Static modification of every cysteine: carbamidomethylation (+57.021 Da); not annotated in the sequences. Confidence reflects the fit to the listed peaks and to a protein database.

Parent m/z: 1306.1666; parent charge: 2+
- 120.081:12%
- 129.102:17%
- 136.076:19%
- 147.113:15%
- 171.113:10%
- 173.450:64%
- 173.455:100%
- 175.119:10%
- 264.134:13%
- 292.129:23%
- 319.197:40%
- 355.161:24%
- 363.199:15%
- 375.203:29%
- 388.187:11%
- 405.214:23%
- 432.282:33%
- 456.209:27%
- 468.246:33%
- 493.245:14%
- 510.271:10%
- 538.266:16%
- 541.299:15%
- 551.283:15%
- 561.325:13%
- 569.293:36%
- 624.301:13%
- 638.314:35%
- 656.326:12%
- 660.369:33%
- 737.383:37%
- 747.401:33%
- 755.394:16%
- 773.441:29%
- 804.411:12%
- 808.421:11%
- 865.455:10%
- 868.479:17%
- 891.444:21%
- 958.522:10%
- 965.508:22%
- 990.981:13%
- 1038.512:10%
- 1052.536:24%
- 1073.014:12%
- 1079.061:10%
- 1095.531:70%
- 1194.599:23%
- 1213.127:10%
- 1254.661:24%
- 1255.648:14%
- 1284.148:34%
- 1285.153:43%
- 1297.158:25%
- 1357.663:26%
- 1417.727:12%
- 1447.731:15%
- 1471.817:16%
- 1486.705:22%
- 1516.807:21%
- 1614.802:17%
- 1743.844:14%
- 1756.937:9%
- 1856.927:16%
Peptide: TPQELSVLEKEYVGFSNEEITAK
Conf.: 99%
PTMs: none | Formula: C116H183N27O41 | Intensity explained: 53% | Cleavages seen: 18 of 22 | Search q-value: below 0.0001 | From protein: Signal transduction hydrolase (SMUL_1102, A0AA86DXR6) | Protein's organism: Sulfurospirillum multivorans | Residues the ladder does not order: P2-E4, N17-E18, T21-A22
Explained peaks: {"1095.531": "y10", "319.197": "y3", "737.383": "b7-H2O", "569.293": "b5", "638.314": "b6-H2O", "432.282": "y4", "468.246": "internal PQEL", "456.209": "b4", "1357.663": "y12", "1297.158": "prec-H2O^2", "355.161": "internal PQE", "1254.661": "b11", "292.129": "internal GFS", "1194.599": "y11", "1486.705": "y13", "891.444": "y8", "136.076": "Imm-Y", "129.102": "y1-H2O", "1614.802": "y14", "868.479": "b8", "1856.927": "y16", "755.394": "b7", "551.283": "b5-H2O", "541.299": "a5", "147.113": "y1", "1743.844": "y15", "1255.648": "y22^2", "561.325": "y5", "1417.727": "b12", "656.326": "b6", "804.411": "y7", "120.081": "Imm-F", "171.113": "a2", "1038.512": "y9"}

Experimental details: The study's record names Sulfurospirillum multivorans and Sulfurospirillum cavolei NBRC 109482. Sample details: material: cells; extract: crude extract, short SDS gel cleanup. Enzymatic digestion was performed using trypsin. Instrument = Orbitrap Fusion; fragmentation = HCD.